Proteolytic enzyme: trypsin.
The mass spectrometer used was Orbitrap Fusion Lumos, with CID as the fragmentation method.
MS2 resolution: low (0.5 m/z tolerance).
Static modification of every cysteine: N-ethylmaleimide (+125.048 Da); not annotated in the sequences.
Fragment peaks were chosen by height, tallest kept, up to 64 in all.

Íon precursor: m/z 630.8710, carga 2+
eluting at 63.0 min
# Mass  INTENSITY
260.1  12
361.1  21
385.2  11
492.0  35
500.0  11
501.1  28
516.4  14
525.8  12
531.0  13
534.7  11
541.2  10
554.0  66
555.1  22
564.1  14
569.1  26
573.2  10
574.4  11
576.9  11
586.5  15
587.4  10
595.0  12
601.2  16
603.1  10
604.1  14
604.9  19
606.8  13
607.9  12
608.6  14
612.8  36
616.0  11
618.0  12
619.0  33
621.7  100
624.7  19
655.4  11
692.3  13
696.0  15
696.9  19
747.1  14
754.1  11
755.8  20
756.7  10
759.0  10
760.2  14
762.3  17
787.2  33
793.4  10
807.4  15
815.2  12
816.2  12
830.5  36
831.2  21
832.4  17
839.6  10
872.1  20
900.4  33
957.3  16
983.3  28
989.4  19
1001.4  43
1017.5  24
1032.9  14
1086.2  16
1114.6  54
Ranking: {"RDLAISMITLK": 0.99}
PTMs: none | Calculated monoisotopic mass: 1259.7271 Da | Precursor mass error: +0.2 ppm | Explained intensity: 31%
Peaks accounted for:
* 260.1 = y2
* 361.1 = y3
* 385.2 = b3
* 569.1 = b5
* 621.7 = p-H2O++
* 692.3 = y6
* 787.2 = b7
* 900.4 = b8
* 983.3 = b9-H2O
* 989.4 = y9
* 1001.4 = b9
* 1114.6 = b10